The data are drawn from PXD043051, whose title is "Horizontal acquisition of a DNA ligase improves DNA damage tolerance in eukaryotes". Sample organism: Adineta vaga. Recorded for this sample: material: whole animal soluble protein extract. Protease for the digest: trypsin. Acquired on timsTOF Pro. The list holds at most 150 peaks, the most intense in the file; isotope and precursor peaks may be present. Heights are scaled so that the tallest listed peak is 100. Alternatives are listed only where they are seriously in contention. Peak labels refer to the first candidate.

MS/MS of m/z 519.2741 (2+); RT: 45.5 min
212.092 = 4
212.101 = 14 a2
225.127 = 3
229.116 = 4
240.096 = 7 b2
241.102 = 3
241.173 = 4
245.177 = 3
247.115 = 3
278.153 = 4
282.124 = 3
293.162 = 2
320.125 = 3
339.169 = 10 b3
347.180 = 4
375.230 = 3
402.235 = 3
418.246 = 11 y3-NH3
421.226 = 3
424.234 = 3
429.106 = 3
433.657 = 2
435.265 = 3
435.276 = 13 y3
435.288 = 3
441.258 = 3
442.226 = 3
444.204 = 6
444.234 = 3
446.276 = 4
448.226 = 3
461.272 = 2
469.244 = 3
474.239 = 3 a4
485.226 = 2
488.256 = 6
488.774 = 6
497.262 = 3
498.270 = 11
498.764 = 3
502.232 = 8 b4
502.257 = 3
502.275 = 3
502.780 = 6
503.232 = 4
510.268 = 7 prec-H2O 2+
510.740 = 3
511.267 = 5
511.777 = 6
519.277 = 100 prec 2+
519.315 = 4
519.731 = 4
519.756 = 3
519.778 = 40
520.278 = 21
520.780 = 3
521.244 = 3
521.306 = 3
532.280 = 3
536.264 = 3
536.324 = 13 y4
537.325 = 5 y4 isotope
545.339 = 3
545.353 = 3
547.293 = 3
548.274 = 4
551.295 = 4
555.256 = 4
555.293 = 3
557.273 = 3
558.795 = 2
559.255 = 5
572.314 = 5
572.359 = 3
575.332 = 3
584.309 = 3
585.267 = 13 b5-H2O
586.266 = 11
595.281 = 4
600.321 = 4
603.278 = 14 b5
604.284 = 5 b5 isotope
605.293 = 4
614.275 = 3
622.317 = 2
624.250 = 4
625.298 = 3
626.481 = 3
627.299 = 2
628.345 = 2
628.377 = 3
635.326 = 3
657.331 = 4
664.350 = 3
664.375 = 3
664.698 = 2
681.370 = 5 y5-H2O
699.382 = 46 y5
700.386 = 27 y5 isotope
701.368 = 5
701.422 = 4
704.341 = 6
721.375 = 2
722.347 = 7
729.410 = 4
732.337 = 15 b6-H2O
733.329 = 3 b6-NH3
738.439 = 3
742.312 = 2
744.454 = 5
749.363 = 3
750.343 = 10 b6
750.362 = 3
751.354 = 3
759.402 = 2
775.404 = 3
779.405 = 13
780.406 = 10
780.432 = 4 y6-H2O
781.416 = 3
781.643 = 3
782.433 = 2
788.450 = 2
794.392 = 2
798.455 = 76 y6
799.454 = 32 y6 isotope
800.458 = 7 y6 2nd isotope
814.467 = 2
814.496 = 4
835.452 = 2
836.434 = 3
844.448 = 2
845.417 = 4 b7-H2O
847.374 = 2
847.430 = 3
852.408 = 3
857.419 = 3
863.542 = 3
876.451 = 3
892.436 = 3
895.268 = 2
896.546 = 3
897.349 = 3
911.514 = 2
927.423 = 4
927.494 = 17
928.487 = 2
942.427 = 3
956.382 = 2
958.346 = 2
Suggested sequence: QE[Dehydrated]VYTFLR (prob. 65%)
Observed mass: 1036.534 Da